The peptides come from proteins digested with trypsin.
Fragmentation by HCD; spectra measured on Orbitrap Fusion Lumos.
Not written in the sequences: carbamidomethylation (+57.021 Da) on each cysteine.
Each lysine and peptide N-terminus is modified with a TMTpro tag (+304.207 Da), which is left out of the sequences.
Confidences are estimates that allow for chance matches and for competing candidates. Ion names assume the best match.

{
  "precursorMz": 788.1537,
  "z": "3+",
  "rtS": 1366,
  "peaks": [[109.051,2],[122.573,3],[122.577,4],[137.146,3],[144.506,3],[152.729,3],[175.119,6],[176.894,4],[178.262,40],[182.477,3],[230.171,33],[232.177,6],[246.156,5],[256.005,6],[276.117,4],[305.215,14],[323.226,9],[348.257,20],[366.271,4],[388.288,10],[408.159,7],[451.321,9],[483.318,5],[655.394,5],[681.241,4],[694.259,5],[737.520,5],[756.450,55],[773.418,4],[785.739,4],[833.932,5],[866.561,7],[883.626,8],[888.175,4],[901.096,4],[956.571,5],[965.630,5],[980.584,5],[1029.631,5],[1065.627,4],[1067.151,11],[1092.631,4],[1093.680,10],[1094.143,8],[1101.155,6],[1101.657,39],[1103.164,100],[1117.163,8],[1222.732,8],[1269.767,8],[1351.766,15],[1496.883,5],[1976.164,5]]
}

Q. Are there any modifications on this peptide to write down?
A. No, nothing to report.

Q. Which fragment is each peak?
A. 451.32: y1 +K; 883.63: y2 +K; 1269.77: y5 +EEQ; 1496.88: y7 +VQ; 737.52: b1 +K; 866.56: b2 +E; 965.63: b3 +V; 483.32: b3++; 1093.68: b4 +Q; 1222.73: b5 +E; 1351.77: b6 +E; 956.57: b8++ +QK; 305.22: cleaved tag

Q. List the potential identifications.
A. KEVQEEQKK (near certain)

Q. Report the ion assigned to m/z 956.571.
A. That peak, m/z 956.571, is b8++: the first 8 residues (KEVQEEQK), charge 2+.